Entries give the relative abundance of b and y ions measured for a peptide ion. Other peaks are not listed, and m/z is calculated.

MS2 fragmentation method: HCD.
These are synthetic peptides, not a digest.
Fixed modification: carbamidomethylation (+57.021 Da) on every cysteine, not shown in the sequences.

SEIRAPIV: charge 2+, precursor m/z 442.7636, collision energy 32
118.086 44 y1
217.082 20 b2
231.170 2 y2
243.637 5 b4++
279.156 26 b5++
327.682 30 b6++
328.223 3 y3
399.260 1 y4
486.267 23 b4
555.361 11 y5
557.304 100 b5
654.357 8 b6
668.445 50 y6
767.441 50 b7
797.488 3 y7

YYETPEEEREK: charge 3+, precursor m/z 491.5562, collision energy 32
147.113 3 y1
327.134 7 b2
410.196 2 y6++
432.257 5 y3
456.177 1 b3
458.722 100 y7++
509.246 29 y8++
557.224 1 b4
561.299 8 y4
573.767 12 y9++
655.299 14 y10++
690.342 13 y5
819.384 11 y6
916.437 37 y7
1017.485 6 y8

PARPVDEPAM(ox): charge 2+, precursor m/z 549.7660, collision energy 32
166.053 97 y1
169.097 10 b2
237.090 23 y2
318.677 11 b6++
325.198 19 b3
334.143 65 y3
383.198 18 b7++
431.725 35 b8++
463.186 2 y4
467.243 8 b9++
521.319 9 b5
636.346 56 b6
765.389 100 b7
774.334 3 y7
862.442 3 b8
930.435 2 y8
933.479 49 b9
1001.472 2 y9

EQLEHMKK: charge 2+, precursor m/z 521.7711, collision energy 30
147.113 69 y1
258.108 40 b2
275.208 30 y2
371.193 4 b3
393.221 24 y6++
406.248 28 y3
457.250 15 y7++
543.307 60 y4
637.294 17 b5
672.350 61 y5
768.334 11 b6
785.434 100 y6
896.429 37 b7

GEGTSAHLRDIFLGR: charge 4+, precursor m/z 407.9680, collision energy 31
175.119 11 y1
187.071 18 b2
232.140 15 y2
246.650 1 y4++
345.224 19 y3
376.221 21 y9+++
399.900 9 y10+++
428.911 22 y11+++
438.756 9 y7++
462.593 13 y12+++
481.600 15 y13+++
492.293 14 y4
495.298 38 y8++
563.828 50 y9++
599.346 41 y10++
605.377 7 y5
642.862 100 y11++
693.386 4 y12++
720.404 6 y6

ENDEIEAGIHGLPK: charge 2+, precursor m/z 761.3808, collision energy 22
244.093 7 b2
244.166 94 y2
359.120 8 b3
414.271 36 y4
488.162 23 b4
551.330 43 y5
601.246 27 b5
639.838 28 y12++
696.859 7 y13++
721.436 51 y7
730.289 14 b6
792.473 51 y8
921.515 100 y9
1034.599 37 y10
1163.642 10 y11
1278.596 60 b12

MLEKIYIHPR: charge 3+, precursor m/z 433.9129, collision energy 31
175.119 57 y1
205.119 14 y3++
245.132 14 b2
272.172 81 y2
343.193 8 y5++
399.735 6 y6++
409.231 66 y3
463.782 38 y7++
522.315 45 y4
528.303 40 y8++
584.846 31 y9++
615.353 15 b5
685.378 100 y5
778.417 9 b6
798.462 68 y6
926.557 10 y7

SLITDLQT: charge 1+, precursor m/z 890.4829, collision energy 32
201.123 100 b2
248.124 29 y2
314.207 52 b3
361.208 9 y3
415.255 29 b4
530.282 67 b5
643.366 25 b6

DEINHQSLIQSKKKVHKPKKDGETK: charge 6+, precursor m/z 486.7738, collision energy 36
147.113 28 y1
245.077 100 b2
248.160 82 y2
301.503 3 y8+++
305.135 1 b5++
339.177 13 y6++
344.201 4 y9+++
358.161 2 b3
389.888 8 y10+++
403.224 2 y7++
422.910 5 y11+++
434.225 22 y4
451.751 59 y8++
465.609 5 y12+++
508.307 9 y13+++
515.798 16 y9++
549.251 22 y5
551.005 7 y14+++
580.016 42 y15+++
584.328 9 y10++
622.702 38 y16+++
633.862 5 y11++
660.397 37 y17+++
677.346 10 y6
697.909 8 y12++
698.092 4 y18+++
727.102 5 y19+++
761.957 8 y13++
769.788 2 y20+++
805.441 4 y7
826.004 2 y14++
869.520 7 y15++
902.494 20 y8
933.550 2 y16++
1030.589 1 y9

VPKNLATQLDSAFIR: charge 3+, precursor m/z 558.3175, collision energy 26
175.119 4 y1
197.128 5 b2
288.203 4 y2
312.197 3 b6++
325.223 2 b3
354.687 2 y6++
362.721 5 b7++
411.229 4 y7++
426.751 14 b8++
435.271 20 y3
439.266 2 b4
475.259 4 y8++
483.293 6 b9++
506.309 19 y4
525.783 4 y9++
540.806 13 b10++
584.322 3 b11++
593.341 53 y5
623.388 16 b6
708.367 100 y6
724.435 11 b7
738.912 7 y13++
787.438 26 y14++
821.452 56 y7
852.494 24 b8
949.510 10 y8
965.578 3 b9
1050.558 6 y9

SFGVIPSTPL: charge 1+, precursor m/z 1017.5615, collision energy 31
229.155 100 y2
235.108 12 b2
292.129 42 b3
330.202 22 y3
391.198 76 b4
504.282 17 b5
514.287 81 y5
627.371 14 y6
789.414 10 b8

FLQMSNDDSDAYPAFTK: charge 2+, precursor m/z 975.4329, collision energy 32
147.113 5 y1
248.160 12 y2
261.160 19 b2
389.218 31 b3
395.229 15 y3
466.266 6 y4
520.259 2 b4
563.319 100 y5
607.291 1 b5
726.382 14 y6
797.419 8 y7
836.361 4 b7
912.446 9 y8
999.478 7 y9
1114.505 6 y10
1229.532 5 y11
1343.575 5 y12
1430.607 12 y13
1561.647 7 y14